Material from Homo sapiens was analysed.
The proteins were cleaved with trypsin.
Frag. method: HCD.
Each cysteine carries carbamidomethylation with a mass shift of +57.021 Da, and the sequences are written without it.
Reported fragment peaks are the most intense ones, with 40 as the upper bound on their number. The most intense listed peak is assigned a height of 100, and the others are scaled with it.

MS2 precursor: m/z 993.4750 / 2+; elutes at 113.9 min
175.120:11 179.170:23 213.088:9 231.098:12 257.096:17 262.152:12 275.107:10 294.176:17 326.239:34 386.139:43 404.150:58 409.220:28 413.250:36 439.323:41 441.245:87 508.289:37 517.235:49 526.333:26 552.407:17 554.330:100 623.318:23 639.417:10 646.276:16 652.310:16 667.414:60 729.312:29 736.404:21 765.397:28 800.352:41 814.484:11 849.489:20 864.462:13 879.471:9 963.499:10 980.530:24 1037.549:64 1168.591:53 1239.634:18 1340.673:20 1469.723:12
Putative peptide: [Acetyl]-MTELETAMGMIIDVFSR (99%)
PTMs: acetylation on the N-terminus
Formula: C85H140N20O28S3
Monoisotopic mass: 1984.9308 Da
Bonds covered: 15 of 16
Organism: Homo sapiens
Precursor neutral mass: 1984.935 Da
Assigned peaks: y1 175.120; y2 262.152; y3 409.220; y4 508.289; y5 623.318; y6 736.404; y7 849.489; y8 980.530; y9 1037.549; y10 1168.591; y11 1239.634; y12 1340.673; y13 1469.723; b2 275.107; b3 404.150; b4 517.235; b5 646.276; y8-NH3 963.499; b2-H2O 257.096; b3-H2O 386.139; b6-H2O 729.312; b7-H2O 800.352; TE-H2O internal 213.088; TE internal 231.098